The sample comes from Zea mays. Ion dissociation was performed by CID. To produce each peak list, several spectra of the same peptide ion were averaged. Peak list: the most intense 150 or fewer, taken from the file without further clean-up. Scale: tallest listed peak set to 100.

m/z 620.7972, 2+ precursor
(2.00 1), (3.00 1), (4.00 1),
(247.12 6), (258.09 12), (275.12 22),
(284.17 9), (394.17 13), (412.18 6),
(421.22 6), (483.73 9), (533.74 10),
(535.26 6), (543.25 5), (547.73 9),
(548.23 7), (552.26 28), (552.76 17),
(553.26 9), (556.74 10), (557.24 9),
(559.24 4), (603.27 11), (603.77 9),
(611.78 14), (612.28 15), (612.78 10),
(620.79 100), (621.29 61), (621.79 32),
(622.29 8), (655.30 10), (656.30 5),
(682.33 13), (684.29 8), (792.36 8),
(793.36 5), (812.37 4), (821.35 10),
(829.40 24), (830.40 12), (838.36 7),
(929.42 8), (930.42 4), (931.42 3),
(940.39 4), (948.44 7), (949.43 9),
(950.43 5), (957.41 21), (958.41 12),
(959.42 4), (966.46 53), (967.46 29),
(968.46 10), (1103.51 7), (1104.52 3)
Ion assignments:
a2 247.12
b2 275.12
y2 284.17
b3-H2O 394.17
b3 412.18
y3 421.22
y7++ 483.73
y4 535.26
b8++ 547.73
b8++ M+1 548.23
y8++ 552.26
y8++ M+1 552.76
y8++ M+2 553.26
b4 559.24
p-H2O++ 611.78
p-NH3++ 612.28
p-NH3++ M+1 612.78
p++ 620.79
p++ M+1 621.29
p++ M+2 621.79
p++ M+3 622.29
y5 682.33
y6-NH3 812.37
y6 829.40
y6 M+1 830.40
a7 929.42
a7 M+1 930.42
a7 M+2 931.42
b7-NH3 940.39
y7-NH3 949.43
y7-NH3 M+1 950.43
b7 957.41
b7 M+1 958.41
b7 M+2 959.42
y7 966.46
y7 M+1 967.46
y7 M+2 968.46
y8 1103.51
y8 M+1 1104.52
Potential peptides:
#1 HHHFFNHHK [99%]
PTMs: none; Calculated monoisotopic mass: 1239.5798 Da; Explained intensity: 83%; Cleavages seen: 8 of 8; Order not shown by the fragments: none